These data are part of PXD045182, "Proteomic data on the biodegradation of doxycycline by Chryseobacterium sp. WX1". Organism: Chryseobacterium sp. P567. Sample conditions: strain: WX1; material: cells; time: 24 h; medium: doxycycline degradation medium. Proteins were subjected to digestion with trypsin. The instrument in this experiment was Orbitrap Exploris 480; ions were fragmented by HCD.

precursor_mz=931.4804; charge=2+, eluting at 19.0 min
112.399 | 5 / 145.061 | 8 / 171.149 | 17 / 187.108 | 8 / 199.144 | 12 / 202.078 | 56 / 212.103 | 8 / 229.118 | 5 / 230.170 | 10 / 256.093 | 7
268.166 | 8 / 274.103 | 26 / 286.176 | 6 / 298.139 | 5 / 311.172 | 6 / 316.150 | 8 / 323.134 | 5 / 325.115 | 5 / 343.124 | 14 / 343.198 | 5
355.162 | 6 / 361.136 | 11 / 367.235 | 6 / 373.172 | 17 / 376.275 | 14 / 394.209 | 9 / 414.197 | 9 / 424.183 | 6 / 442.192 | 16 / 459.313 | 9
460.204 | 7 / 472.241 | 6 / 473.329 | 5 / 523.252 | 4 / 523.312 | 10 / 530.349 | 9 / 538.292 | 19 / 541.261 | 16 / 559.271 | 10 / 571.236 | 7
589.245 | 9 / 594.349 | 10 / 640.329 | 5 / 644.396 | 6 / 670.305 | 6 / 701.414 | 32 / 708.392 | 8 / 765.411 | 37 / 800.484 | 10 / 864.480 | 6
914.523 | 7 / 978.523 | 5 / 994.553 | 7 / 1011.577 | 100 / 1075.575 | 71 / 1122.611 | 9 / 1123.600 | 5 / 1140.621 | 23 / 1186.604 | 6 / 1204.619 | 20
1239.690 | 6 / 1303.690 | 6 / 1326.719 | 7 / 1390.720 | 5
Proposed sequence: VVSGESVEPNVGNAM(+15.99)K(+229.16)
Confidence: 0.99
PTMs: oxidation on M15 and a TMT 6/10/11-plex tag on K16; Formula: C75[13C]4H133N20[15N]O28S; Calculated mass: 1860.9454 Da; Matched intensity: 73%; Backbone bonds with an ion: 14 of 15; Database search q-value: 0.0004; Protein: Large ribosomal subunit protein uL2 (rplB, A0A1N7MVM2); Residues: 116-131
Identified fragments: 171.15: a2 | 199.14: b2 | 230.17: cleaved tag | 256.09: int. SGE-H2O | 268.17: b3-H2O | 274.10: int. SGE | 286.18: b3 | 298.14: int. ESV-H2O | 311.17: int. PNV | 316.15: int. ESV | 343.20: b4 | 361.14: int. SGES | 373.17: int. VSGE | 376.28: y1 | 459.31: y2-CH4SO | 472.24: b5 | 523.31: y2 | 530.35: y3-CH4SO | 538.29: y8²⁺ | 541.26: b6-H2O | 559.27: b6 | 594.35: y3 | 640.33: b7-H2O | 644.40: y4-CH4SO | 701.41: y5-CH4SO | 708.39: y4 | 765.41: y5 | 800.48: y6-CH4SO | 864.48: y6 | 914.52: y7-CH4SO | 978.52: y7 | 1011.58: y8-CH4SO | 1075.58: y8 | 1140.62: y9-CH4SO | 1186.60: y9-H2O | 1204.62: y9 | 1239.69: y10-CH4SO | 1303.69: y10 | 1326.72: y11-CH4SO | 1390.72: y11